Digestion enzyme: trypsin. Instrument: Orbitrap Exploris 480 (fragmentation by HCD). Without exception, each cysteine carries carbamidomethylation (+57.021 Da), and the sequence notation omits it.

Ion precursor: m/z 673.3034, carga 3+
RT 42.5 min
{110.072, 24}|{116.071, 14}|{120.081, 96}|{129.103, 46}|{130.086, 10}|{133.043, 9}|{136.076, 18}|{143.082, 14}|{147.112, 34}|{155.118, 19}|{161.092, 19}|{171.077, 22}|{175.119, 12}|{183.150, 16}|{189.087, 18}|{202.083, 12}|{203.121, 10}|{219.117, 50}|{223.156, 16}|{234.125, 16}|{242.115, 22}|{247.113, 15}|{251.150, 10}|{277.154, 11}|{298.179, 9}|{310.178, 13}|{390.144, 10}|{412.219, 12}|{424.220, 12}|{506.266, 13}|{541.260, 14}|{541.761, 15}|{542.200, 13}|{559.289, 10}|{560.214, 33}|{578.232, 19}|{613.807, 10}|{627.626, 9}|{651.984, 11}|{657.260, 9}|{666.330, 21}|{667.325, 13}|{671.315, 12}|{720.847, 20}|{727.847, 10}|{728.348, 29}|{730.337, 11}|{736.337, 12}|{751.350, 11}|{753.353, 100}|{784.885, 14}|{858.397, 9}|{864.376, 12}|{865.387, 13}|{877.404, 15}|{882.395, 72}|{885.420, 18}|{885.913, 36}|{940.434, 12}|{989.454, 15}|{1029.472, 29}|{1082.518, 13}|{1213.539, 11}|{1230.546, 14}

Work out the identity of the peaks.
* 147.112 = y1 +K
* 310.178 = y2 +Y
* 424.220 = y3 +N
* 666.330 = y5 +NQ
* 753.353 = y6 +S
* 882.395 = y7 +E
* 1029.472 = y8 +F
* 1230.546 = y10 +SN
* 720.847 = y12^2 +PL
* 189.087 = b2 +ST
* 578.232 = b6
* 989.454 = b10
* 129.103 = y1-H2O
* 130.086 = y1-NH3
* 736.337 = y6-NH3
* 864.376 = y7-H2O
* 865.387 = y7-NH3
* 1213.539 = y10-NH3
* 171.077 = b2-H2O
* 242.115 = b3-H2O
* 560.214 = b6-H2O
* 657.260 = b7-H2O
* 161.092 = a2
* 202.083 = internal SN
* 298.179 = internal PLS
* 390.144 = internal TACG
* 412.219 = internal PLSN
* 559.289 = internal PLSNF
* 120.081 = imm(F)
* 133.043 = imm(C(cam))
* 136.076 = imm(Y)

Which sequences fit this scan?
STACGTPLSNFESNQNYK
Assignment confidence: 99%

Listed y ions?
y1, y2, y3, y5, y6, y7, y8, y10 and y12.